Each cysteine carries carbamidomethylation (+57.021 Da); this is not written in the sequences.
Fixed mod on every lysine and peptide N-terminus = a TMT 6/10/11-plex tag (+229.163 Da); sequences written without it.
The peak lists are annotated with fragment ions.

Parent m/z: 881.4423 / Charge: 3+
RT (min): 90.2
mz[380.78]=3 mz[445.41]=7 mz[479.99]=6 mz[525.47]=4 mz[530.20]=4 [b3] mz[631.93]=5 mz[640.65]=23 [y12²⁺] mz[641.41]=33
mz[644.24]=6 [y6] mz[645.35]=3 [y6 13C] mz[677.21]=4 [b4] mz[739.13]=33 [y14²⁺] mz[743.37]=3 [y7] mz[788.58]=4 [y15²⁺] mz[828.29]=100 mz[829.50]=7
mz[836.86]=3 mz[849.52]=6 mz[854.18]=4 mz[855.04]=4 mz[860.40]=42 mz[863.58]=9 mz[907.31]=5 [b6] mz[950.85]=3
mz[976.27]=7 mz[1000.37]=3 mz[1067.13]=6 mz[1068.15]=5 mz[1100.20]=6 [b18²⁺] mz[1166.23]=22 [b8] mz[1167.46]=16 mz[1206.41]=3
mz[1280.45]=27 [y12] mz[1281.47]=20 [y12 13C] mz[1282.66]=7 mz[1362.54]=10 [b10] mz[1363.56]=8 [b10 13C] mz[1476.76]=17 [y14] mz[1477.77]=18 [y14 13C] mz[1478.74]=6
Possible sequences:
1. SVNM[Oxidation]TECVPVPSSEHVAEIVGR (90%)
PTMs: oxidation on M4
Chemical formula: C108[13C]4H185N30[15N]O38S2
Mass error: +0.3 ppm
Matched intensity: 43%
Bond coverage: 9 of 21
Order not shown by the fragments: S1-N3, T5-E6, P9-V10, P11-H15, A17-E18, I19-R22

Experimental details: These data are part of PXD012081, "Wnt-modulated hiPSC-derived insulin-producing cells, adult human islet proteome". Species sampled: Homo sapiens. Proteins were subjected to digestion with trypsin. Fragmentation was carried out by CID, with Orbitrap Fusion as the instrument. Expect fragment mass errors of up to 0.5 m/z.